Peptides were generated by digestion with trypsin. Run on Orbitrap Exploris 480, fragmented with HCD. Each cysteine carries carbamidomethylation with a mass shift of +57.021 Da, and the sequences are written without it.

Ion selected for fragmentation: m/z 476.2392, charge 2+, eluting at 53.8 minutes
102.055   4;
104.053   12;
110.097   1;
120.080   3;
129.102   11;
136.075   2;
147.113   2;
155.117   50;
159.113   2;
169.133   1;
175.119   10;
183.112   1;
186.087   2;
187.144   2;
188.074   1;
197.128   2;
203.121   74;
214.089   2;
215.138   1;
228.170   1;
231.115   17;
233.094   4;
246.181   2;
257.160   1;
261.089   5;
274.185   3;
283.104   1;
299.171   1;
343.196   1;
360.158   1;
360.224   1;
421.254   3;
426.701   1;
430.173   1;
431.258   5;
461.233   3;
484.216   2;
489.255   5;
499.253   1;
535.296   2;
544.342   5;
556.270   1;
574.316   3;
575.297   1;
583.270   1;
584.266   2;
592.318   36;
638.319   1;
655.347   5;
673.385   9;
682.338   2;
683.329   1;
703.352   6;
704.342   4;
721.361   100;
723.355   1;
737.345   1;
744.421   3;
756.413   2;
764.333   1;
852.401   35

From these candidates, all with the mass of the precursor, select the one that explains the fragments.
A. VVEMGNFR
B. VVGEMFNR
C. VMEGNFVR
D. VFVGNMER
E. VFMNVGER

The peptide is VMEGNFVR (C). Looking at matched b and y ions, we get 3 for A, 3 for B, 10 for C, 3 for D and 3 for E.

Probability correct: 99%
What each peak is:
102.055: immonium E
104.053: immonium M
120.080: immonium F
175.119: y1
203.121: a2
231.115: b2
233.094: internal ME-CO
257.160: y2-NH3
261.089: internal ME
274.185: y2
360.158: b3
421.254: y3
426.701: y7++
535.296: y4
575.297: y5-NH3
592.318: y5
703.352: y6-H2O
721.361: y6
852.401: y7
Probably mixed in: VKPDGTGVELANVK (3+), giving y1 147.113, b2 228.170, y2 246.181, y3 360.224, y4 431.258, y5 544.342, y6 673.385